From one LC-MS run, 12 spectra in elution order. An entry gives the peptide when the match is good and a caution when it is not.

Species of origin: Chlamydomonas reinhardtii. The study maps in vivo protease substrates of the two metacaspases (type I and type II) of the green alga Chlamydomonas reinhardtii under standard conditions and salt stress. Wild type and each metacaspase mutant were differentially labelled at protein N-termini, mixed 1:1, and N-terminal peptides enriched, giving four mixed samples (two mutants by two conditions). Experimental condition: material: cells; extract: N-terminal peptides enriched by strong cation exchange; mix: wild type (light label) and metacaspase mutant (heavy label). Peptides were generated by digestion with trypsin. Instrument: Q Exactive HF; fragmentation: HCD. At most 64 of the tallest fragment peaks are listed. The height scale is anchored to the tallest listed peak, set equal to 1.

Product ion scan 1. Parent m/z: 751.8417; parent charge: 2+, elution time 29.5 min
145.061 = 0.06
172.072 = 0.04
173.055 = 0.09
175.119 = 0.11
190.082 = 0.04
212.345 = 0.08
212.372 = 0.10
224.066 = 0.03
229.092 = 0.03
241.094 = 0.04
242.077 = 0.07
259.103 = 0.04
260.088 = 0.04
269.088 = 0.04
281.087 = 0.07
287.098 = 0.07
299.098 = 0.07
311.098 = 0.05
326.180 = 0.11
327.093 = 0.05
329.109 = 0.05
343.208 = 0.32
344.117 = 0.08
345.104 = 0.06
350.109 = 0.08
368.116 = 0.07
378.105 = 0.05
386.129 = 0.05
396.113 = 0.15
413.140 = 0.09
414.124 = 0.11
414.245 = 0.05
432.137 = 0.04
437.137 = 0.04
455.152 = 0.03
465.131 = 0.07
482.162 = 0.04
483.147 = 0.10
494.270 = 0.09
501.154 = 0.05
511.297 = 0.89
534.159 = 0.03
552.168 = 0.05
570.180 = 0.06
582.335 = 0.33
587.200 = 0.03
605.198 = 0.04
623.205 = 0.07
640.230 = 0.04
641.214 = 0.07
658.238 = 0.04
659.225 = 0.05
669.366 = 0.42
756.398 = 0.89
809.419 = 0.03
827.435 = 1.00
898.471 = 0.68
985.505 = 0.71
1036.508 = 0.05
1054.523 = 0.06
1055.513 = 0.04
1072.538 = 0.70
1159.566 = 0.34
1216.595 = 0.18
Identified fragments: y1 (175.119); y3 (343.208); y4 (414.245); y5 (511.297); y6 (582.335); y7 (669.366); y8 (756.398); y9 (827.435); y10 (898.471); y11 (985.505); y12 (1072.538); y13 (1159.566); y14 (1216.595); b2 (172.072); b3 (287.098); b4 (344.117); y3-NH3 (326.180); y5-NH3 (494.270); y9-H2O (809.419); y12-H2O (1054.523); y12-NH3 (1055.513); b3-H2O (269.088); b4-NH3 (327.093); b5-H2O (413.140); b5-NH3 (414.124); b6-NH3 (501.154); b7-H2O (587.200); b8-H2O (658.238); b8-NH3 (659.225); a3 (259.103); internal-GS (145.061); internal-GN[Deamidated] (173.055); internal-N[Deamidated]GS-H2O (242.077); internal-N[Deamidated]GS (260.088)
ID: NGN[Deamidated]GSSSAASSAPAPAR - 85%; alternatively N[Deamidated]GNGSSSAASSAPAPAR - 10%

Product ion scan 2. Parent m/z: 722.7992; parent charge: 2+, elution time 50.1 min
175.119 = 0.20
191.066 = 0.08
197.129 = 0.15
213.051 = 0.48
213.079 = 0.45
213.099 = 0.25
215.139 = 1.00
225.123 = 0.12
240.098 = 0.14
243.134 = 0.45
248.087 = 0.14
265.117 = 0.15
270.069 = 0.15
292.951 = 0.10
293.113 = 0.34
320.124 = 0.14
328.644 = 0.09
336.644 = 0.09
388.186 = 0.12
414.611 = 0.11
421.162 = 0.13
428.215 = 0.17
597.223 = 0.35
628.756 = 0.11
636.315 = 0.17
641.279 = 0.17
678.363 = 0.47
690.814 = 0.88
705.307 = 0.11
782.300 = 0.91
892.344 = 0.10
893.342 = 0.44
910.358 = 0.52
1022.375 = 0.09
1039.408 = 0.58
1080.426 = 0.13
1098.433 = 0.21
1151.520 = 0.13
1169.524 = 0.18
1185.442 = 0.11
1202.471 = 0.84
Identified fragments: y2 (213.051); y3 (270.069); y7 (597.223); y9 (782.300); y10 (910.358); y11 (1039.408); y12 (1202.471); b2 (243.134); y10-H2O (892.344); y10-NH3 (893.342); y11-NH3 (1022.375); y12-NH3 (1185.442); b2-H2O (225.123); b3-H2O (388.186); a2 (215.139); internal-YE-CO (265.117); internal-YE (293.113)
ID: EIYEQGQGGNVGGD, carrying a sodium ion in place of a proton (+21.982 Da) at an undetermined site - 90%

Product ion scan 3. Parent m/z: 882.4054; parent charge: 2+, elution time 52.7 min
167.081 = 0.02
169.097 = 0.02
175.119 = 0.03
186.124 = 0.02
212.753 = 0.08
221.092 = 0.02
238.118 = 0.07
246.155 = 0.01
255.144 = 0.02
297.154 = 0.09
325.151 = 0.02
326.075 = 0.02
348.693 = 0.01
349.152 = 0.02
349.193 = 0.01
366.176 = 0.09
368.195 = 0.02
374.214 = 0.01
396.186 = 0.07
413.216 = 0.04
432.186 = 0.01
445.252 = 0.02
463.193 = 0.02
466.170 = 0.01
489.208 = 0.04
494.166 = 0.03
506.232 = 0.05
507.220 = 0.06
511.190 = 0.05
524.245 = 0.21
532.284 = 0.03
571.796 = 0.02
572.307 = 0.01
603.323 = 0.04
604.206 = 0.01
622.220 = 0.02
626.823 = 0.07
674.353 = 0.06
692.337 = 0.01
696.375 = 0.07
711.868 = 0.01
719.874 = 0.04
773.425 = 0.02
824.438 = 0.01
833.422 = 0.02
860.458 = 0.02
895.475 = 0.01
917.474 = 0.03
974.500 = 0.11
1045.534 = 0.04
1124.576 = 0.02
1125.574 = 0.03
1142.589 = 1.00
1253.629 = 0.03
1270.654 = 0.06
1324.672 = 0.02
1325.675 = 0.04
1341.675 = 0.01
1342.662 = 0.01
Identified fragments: y1 (175.119); y2 (246.155); y4 (374.214); y5 (445.252); y6 (532.284); y7 (603.323); y8 (674.353); y9 (773.425); y10 (860.458); y11 (917.474); y12 (974.500); y13 (1045.534); y14 (1142.589); y14++ (571.796); y15 (1270.654); y16 (1341.675); y17++ (719.874); b3 (326.075); b5 (494.166); b6 (622.220); y14-H2O (1124.576); y14-NH3 (1125.574); y15-NH3 (1253.629); y15-H2O++ (626.823); y16-NH3 (1324.672); b4-H3PO4 (325.151); b5-H3PO4 (396.186); b6-H3PO4 (524.245); b6-H2O (604.206); b8-H3PO4 (692.337); a5 (466.170); prec-H3PO4++ (833.422); internal-PA (169.097); internal-PAQ (297.154)
ID: TGS[Phospho]PAQPAGGSVAASAGAAR - 85%; alternatively T[Phospho]GSPAQPAGGSVAASAGAAR - 10%

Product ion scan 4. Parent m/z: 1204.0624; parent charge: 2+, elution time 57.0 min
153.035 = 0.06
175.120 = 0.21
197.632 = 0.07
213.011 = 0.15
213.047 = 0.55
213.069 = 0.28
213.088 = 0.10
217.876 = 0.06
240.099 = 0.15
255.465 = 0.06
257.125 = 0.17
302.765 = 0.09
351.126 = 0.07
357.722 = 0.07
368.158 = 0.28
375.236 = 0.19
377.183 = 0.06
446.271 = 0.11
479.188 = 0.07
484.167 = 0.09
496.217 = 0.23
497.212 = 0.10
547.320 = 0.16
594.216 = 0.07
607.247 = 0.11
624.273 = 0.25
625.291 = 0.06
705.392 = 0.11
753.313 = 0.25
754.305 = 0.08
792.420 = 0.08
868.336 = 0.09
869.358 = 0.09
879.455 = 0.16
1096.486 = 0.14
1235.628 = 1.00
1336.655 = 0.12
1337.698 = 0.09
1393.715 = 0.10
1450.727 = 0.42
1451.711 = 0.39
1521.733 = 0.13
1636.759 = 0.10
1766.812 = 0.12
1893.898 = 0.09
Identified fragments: y1 (175.120); y3 (375.236); y4 (446.271); y5 (547.320); y7 (705.392); y8 (792.420); y9 (879.455); y13 (1235.628); y14 (1336.655); y15 (1393.715); y16 (1450.727); y17 (1521.733); y18 (1636.759); y20 (1893.898); b2 (257.125); b2-NH3 (240.099); b3-NH3 (368.158); b4-NH3 (496.217); b5-NH3 (624.273); b6-NH3 (753.313); b7-NH3 (868.336)
ID: QQQQQEDAGGTPSTASSSATATVR selected as M+1 - 95%

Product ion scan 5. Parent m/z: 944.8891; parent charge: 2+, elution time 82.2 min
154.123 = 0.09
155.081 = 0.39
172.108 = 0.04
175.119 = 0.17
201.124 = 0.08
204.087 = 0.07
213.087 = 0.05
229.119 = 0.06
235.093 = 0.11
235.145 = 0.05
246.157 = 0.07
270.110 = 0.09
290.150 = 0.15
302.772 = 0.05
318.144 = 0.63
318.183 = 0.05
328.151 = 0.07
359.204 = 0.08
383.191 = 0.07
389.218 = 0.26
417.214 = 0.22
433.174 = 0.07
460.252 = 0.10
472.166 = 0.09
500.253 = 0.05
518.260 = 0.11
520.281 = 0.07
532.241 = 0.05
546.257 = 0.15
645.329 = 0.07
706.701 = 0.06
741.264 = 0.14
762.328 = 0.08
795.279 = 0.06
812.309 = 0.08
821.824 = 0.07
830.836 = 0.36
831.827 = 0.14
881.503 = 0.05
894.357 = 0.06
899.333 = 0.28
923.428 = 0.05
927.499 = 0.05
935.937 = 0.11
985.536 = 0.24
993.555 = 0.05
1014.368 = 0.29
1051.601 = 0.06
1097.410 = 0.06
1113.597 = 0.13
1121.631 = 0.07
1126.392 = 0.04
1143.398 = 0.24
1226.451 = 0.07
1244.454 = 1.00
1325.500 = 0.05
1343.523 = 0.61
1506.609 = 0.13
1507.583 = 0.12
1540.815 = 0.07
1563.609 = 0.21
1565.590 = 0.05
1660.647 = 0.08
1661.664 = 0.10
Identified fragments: y2 (235.093); y8 (741.264); y9 (812.309); y10 (899.333); y11 (1014.368); y12 (1143.398); y13 (1244.454); y14 (1343.523); y15 (1506.609); y16 (1563.609); y17 (1660.647); b2 (229.119); b4 (383.191); b5 (546.257); b6 (645.329); y13-H2O (1226.451); y14-H2O (1325.500); a2 (201.124); a5 (518.260); internal-PG (155.081); internal-DP (213.087); internal-DPG (270.110); internal-PGY (318.144); internal-PGYV (417.214); internal-DPGY (433.174); y17 isotope (1661.664)
ID: LDPGYVTEDSAGPDGSASE + a sodium ion in place of a proton (+21.982 Da) (site open) - 90%

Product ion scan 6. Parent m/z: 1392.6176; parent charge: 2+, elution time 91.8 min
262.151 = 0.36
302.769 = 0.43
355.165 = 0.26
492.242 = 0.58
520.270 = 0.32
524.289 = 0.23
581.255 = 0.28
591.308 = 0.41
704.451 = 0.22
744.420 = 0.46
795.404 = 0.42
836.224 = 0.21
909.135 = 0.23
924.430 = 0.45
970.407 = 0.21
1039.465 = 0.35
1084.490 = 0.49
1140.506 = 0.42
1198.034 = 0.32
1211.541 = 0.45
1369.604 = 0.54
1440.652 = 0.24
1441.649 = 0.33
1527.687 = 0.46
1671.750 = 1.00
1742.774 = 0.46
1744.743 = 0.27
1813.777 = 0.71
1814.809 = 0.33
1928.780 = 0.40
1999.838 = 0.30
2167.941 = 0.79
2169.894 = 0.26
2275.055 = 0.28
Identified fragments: y2 (262.151); y4 (492.242); y5 (591.308); y7 (795.404); y8 (924.430); y9 (1039.465); y10 (1140.506); y11 (1211.541); y13 (1369.604); y14 (1440.652); y15 (1527.687); y17 (1671.750); y18 (1742.774); y23 (2167.941); y23++ (1084.490); b11 (970.407); b21 (1744.743); internal-PEPAAD (581.255); y14 isotope (1441.649)
ID: AGSSSPEPAADAAGSSASAATDEGFVTESR selected as M+1 - 99%

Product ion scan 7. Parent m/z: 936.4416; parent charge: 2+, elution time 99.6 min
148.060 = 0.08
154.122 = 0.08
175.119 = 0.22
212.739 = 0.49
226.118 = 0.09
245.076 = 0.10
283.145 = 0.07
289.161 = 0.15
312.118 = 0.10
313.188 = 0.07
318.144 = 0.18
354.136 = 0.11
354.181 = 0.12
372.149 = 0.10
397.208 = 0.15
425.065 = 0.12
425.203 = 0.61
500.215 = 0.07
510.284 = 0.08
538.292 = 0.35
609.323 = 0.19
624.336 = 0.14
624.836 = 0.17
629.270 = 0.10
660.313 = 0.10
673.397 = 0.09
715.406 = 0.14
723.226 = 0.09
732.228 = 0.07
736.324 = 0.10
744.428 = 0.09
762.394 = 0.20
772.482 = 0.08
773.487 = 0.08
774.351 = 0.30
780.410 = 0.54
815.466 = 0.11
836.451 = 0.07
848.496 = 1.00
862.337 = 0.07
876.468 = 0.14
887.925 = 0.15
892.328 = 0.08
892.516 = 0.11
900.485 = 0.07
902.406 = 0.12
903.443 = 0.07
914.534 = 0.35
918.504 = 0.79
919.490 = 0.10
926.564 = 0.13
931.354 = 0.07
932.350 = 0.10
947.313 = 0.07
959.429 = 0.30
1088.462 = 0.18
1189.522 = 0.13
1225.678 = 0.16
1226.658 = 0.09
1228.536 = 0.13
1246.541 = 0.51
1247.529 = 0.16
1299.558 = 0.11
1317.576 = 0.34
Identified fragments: y1 (175.119); y3 (289.161); y8 (660.313); y10 (774.351); y12 (902.406); y13 (959.429); y14 (1088.462); y15 (1189.522); y16 (1246.541); y17 (1317.576); y16-H2O (1228.536); y17-H2O (1299.558); b3-NH3 (312.118); b4-NH3 (425.203); b5-NH3 (538.292); b6-NH3 (609.323)
ID: QAELLAGTEGGAGGGAGGEGGR - 90%

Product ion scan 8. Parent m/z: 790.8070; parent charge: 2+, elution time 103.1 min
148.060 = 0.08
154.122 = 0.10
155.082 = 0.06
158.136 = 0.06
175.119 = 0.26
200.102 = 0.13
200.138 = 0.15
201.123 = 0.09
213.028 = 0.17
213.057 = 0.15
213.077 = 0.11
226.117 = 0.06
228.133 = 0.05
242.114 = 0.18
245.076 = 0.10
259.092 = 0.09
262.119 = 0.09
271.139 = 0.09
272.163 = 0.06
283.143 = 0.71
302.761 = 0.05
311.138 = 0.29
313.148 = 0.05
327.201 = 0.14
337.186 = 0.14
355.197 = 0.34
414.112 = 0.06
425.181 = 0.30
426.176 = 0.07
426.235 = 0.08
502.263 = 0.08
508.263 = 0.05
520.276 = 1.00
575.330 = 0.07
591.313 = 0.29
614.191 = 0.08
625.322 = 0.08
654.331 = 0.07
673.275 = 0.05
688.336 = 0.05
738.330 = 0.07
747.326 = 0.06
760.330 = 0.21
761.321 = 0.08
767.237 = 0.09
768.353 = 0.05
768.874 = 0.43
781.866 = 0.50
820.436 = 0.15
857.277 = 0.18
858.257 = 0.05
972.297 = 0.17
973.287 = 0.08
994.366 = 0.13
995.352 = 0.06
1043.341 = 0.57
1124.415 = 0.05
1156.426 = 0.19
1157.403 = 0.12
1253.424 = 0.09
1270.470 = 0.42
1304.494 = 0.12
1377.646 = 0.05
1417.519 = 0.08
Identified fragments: y1 (148.060); y3 (414.112); y5 (614.191); y7 (857.277); y8 (972.297); y9 (1043.341); y10 (1156.426); y11 (1270.470); b2 (311.138); b3 (425.181); a2 (283.143)
ID: YFNIADNEAEDEE, carrying a sodium ion in place of a proton (+21.982 Da) at an undetermined site - 90%

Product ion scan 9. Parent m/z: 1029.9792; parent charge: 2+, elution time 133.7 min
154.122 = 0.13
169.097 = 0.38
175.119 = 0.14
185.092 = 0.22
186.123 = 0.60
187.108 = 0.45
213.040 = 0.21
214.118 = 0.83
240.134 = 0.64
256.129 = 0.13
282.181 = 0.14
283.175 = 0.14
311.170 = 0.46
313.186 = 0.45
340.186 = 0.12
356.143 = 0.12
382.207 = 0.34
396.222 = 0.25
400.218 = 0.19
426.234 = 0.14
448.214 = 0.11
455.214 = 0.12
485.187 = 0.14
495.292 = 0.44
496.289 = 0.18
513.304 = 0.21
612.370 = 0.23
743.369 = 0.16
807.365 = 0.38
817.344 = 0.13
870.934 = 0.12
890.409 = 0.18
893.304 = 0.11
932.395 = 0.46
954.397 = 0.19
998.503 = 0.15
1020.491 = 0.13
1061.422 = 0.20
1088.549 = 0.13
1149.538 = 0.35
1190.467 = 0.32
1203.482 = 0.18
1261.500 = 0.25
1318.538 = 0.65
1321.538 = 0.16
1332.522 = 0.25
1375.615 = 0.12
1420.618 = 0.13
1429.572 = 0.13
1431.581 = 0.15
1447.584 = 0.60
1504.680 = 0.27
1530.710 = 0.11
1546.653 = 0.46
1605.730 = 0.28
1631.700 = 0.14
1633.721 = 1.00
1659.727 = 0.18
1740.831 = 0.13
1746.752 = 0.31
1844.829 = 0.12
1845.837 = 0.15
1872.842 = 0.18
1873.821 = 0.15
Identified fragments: y2 (187.108); y5 (426.234); y9 (932.395); y10 (1061.422); y11 (1190.467); y12 (1261.500); y13 (1318.538); y14 (1447.584); y15 (1546.653); y16 (1659.727); y17 (1746.752); y18 (1845.837); b2 (214.118); b3 (313.186); b4 (400.218); b5 (513.304); b6 (612.370); b10 (998.503); b13 (1375.615); b14 (1504.680); b15 (1633.721); b18 (1872.842); y2-H2O (169.097); y3-H2O (240.134); y4-H2O (311.170); y8-H2O (817.344); y14-H2O (1429.572); b4-H2O (382.207); b5-H2O (495.292); a2 (186.123); a15 (1605.730); internal-EEP (356.143)
ID: NVVSLVEGAEEPEEEPAAAP and a sodium ion in place of a proton (+21.982 Da), position not fixed by the fragments - 90%

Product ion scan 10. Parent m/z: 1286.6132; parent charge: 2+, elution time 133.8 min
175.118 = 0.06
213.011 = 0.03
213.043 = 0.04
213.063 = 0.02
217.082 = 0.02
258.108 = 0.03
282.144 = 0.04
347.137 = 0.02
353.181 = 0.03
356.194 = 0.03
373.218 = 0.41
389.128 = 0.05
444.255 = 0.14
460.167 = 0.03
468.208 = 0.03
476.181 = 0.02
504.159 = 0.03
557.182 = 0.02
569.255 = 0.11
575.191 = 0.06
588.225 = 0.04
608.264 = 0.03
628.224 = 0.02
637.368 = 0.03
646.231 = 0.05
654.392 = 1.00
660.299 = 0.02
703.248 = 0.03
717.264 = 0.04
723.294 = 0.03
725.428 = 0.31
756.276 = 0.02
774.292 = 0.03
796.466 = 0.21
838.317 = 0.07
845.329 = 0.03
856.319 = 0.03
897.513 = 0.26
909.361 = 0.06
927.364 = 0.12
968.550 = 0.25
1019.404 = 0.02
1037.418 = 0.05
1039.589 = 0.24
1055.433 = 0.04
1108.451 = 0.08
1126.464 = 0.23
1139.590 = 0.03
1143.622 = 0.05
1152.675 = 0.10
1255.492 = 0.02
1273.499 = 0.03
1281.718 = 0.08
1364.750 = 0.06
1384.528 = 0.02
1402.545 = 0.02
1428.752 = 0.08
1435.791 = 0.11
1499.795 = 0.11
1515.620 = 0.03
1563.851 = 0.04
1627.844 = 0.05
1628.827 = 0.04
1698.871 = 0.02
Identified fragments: y1 (175.118); y3 (373.218); y4 (444.255); y6 (654.392); y7 (725.428); y8 (796.466); y9 (897.513); y10 (968.550); y11 (1039.589); y12 (1152.675); y13 (1281.718); y14 (1428.752); y15 (1499.795); y16 (1627.844); y17 (1698.871); y3-NH3 (356.194); y6-NH3 (637.368); y14-CH4SO (1364.750); y15-CH4SO (1435.791); y16-CH4SO (1563.851); b3-H2O (282.144); b4-H2O (353.181); b5-H2O (468.208); b6-H2O (569.255); b10-H2O (927.364); b11-H2O (1055.433); b12-H2O (1126.464); b13-H2O (1273.499); b14-H2O (1402.545); b15-H2O (1515.620); internal-DT (217.082); internal-AAD (258.108); internal-QAM[Oxidation] (347.137); internal-DTGD (389.128); internal-QAM[Oxidation]E (476.181)
ID: Q[Deamidated]VAADTGDDAQAM[Oxidation]ELAATAAPLAPTR - 80%; alternatively QVAADTGDDAQAM[Oxidation]ELAATAAPLAPTR selected as M+1 - 20%

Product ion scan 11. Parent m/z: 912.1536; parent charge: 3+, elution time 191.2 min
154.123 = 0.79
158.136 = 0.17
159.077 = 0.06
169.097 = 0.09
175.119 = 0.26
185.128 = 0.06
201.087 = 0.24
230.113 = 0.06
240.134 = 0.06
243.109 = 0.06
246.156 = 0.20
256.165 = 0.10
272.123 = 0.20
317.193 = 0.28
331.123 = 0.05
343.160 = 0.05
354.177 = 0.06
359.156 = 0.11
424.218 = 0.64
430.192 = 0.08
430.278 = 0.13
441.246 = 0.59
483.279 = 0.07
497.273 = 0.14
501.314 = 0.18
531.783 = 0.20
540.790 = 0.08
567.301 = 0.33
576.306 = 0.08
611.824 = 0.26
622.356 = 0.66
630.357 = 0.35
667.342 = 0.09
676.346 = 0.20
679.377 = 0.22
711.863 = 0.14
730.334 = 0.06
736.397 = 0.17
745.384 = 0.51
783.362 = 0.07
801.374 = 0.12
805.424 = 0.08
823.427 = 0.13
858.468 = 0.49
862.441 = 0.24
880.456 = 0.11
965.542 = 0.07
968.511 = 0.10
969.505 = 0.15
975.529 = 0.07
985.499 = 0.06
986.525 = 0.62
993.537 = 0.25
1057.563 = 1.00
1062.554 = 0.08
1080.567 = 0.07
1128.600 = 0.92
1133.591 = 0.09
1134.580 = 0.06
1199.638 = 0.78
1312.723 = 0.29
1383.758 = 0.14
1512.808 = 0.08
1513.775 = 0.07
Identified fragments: y1 (175.119); y26++ (1133.591); b2 (185.128); b3 (256.165)
ID: LAAAAAAGAAAAAAAASGGGGPRGDRASVQLR - 55%

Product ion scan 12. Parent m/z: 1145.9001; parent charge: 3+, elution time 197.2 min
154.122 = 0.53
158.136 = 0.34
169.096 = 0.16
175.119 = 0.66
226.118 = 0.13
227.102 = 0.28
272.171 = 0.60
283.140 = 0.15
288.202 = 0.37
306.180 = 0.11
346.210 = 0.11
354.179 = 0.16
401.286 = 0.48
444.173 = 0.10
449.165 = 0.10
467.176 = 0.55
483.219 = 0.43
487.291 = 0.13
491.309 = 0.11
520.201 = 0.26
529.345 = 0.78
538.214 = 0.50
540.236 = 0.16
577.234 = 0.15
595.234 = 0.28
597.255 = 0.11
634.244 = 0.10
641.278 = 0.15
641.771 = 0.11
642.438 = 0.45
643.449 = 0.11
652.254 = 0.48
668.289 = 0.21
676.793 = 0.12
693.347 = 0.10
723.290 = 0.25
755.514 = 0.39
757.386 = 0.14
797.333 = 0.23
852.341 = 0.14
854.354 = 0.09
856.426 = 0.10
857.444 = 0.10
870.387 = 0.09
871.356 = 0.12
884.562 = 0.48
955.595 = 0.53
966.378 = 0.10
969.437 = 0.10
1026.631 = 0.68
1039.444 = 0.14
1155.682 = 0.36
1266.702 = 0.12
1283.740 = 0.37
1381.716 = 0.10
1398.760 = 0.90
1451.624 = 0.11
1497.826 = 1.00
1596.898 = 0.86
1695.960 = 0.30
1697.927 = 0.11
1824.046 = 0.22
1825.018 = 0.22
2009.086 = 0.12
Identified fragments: y1 (175.119); y2 (288.202); y3 (401.286); y4 (529.345); y5 (642.438); y6 (755.514); y7 (884.562); y8 (955.595); y9 (1026.631); y10 (1155.682); y11 (1283.740); y12 (1398.760); y13 (1497.826); y14 (1596.898); y15 (1695.960); y17 (1824.046); y20 (2009.086); y11-NH3 (1266.702); y12-NH3 (1381.716); b4-NH3 (467.176); b5-NH3 (538.214); b6-NH3 (595.234); b7-NH3 (652.254); b8-NH3 (723.290); b9-NH3 (852.341); b11-NH3 (966.378); internal-PA (169.096); internal-PAG (226.118); internal-EP (227.102); internal-PAGG (283.140); internal-PAGGA (354.179); internal-DQEA (444.173); internal-PAGGAE (483.219)
ID: QEEPAGGAEGGAEGGQGGAGAVVVDQEAAELLQLLR selected as M+2 - 85%